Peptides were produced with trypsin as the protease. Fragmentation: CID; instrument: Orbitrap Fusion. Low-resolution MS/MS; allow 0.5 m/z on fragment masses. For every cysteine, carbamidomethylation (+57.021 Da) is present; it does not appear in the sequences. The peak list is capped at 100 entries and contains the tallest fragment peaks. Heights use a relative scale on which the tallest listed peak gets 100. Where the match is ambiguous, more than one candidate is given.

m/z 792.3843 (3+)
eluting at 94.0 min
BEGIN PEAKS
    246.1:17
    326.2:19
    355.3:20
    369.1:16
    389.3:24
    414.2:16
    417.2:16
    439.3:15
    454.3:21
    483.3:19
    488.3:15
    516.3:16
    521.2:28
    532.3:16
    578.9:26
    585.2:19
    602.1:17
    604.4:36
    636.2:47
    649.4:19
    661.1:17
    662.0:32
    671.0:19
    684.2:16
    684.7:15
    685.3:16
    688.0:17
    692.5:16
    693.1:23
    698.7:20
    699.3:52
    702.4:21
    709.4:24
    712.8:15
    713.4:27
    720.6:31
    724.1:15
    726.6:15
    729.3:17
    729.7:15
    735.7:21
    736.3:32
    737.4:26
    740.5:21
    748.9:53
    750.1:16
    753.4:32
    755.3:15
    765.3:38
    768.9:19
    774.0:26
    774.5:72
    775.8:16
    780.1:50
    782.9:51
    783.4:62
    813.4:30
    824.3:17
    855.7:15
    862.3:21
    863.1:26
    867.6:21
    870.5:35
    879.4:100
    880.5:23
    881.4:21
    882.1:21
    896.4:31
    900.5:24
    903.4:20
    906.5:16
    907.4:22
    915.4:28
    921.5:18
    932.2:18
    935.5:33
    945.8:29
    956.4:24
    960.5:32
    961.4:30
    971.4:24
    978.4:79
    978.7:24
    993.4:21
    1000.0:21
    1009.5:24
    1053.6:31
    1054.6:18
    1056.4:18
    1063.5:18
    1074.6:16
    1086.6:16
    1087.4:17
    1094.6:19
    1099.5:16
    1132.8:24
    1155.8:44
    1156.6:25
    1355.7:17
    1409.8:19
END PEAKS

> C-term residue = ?
Arginine (R)

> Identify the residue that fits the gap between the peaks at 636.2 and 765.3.
The step is 129.1; glutamate (E) has residue mass 129.0 and matches it.

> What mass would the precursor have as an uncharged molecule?
Evaluating 3 × (m/z − 1.00728) gives 2374.131 Da.

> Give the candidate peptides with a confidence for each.
LAGLKPCGVLCEVVNEDGSMAR
Est. probability: 0.99

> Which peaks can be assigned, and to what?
{"y8 or b9-NH3": 879.4, "y9": 978.4, "b14++": 748.9, "b13++": 699.3, "y6": 636.2, "y7": 765.3, "b16++": 870.5, "b9": 896.4, "y5": 521.2, "b10": 1009.5, "b18++": 956.4, "y8-NH3": 862.3, "b19++": 1000.0, "b4": 355.3, "b5": 483.3, "b11++": 585.2, "y2": 246.1, "y12++": 684.2}

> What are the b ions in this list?
b4, b5, b9, b10, b11, b13, b14, b16, b18 and b19.

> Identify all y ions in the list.
y2, y5, y6, y7, y9 and y12.

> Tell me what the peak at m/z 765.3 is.
The ion y7 gives the peak at m/z 765.3; it corresponds to the last 7 residues (EDGSMAR), charge 1+.